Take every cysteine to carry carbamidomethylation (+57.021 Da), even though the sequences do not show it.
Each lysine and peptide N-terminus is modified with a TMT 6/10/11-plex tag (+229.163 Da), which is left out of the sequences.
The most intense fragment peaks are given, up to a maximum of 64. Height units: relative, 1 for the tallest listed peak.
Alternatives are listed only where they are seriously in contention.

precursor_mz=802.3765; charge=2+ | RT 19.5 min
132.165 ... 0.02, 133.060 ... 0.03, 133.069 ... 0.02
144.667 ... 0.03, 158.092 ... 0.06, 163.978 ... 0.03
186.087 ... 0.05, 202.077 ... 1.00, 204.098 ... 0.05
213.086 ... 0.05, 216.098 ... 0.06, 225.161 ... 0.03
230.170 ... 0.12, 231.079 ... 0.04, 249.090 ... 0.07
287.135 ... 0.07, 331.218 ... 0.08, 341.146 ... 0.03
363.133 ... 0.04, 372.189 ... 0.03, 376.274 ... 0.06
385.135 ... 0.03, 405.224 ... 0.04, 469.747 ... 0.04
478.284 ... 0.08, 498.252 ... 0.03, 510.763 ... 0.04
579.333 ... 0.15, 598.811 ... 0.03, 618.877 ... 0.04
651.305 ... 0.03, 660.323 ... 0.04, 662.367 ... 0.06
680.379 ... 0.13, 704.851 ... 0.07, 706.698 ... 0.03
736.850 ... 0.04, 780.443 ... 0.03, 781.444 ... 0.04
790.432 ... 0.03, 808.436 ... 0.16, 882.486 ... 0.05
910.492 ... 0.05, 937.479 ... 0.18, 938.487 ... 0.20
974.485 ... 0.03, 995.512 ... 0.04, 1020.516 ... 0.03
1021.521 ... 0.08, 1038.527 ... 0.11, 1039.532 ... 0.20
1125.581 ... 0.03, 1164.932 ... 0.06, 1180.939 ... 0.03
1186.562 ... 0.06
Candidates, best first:
* TFTTQETM(+15.99)TNAN (99%)
PTMs: oxidation on M8
Matched intensity: 38%
Bond coverage: 9 of 11
Residues whose order the peaks leave open: M8-N10
Peak labels:
132.165 ... 0.02 "?", 133.060 ... 0.03 "y1", 133.069 ... 0.02 "?"
144.667 ... 0.03 "?", 158.092 ... 0.06 "?", 163.978 ... 0.03 "?"
186.087 ... 0.05 "y2-H2O", 202.077 ... 1.00 "?", 204.098 ... 0.05 "y2"
213.086 ... 0.05 "?", 216.098 ... 0.06 "?", 225.161 ... 0.03 "?"
230.170 ... 0.12 "intact tag", 231.079 ... 0.04 "?", 249.090 ... 0.07 "?"
287.135 ... 0.07 "int. TNA", 331.218 ... 0.08 "b1", 341.146 ... 0.03 "?"
363.133 ... 0.04 "int. M(+15.99)TN", 372.189 ... 0.03 "?", 376.274 ... 0.06 "?"
385.135 ... 0.03 "?", 405.224 ... 0.04 "?", 469.747 ... 0.04 "?"
478.284 ... 0.08 "b2", 498.252 ... 0.03 "?", 510.763 ... 0.04 "?"
579.333 ... 0.15 "b3", 598.811 ... 0.03 "?", 618.877 ... 0.04 "?"
651.305 ... 0.03 "?", 660.323 ... 0.04 "?", 662.367 ... 0.06 "b4-H2O"
680.379 ... 0.13 "b4", 704.851 ... 0.07 "?", 706.698 ... 0.03 "?"
736.850 ... 0.04 "?", 780.443 ... 0.03 "a5", 781.444 ... 0.04 "?"
790.432 ... 0.03 "b5-H2O", 808.436 ... 0.16 "b5", 882.486 ... 0.05 "?"
910.492 ... 0.05 "?", 937.479 ... 0.18 "b6", 938.487 ... 0.20 "b6 M+1"
974.485 ... 0.03 "?", 995.512 ... 0.04 "?", 1020.516 ... 0.03 "b7-H2O"
1021.521 ... 0.08 "?", 1038.527 ... 0.11 "b7", 1039.532 ... 0.20 "?"
1125.581 ... 0.03 "?", 1164.932 ... 0.06 "?", 1180.939 ... 0.03 "?"
1186.562 ... 0.06 "?"

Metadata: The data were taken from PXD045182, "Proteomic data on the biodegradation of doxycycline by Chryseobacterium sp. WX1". Organism of origin: Chryseobacterium sp. P567. Conditions of this sample: strain: WX1; material: cells; time: 24 h; medium: doxycycline degradation medium. Digestion: trypsin. For these measurements the instrument was Orbitrap Exploris 480 and fragmentation was done by HCD.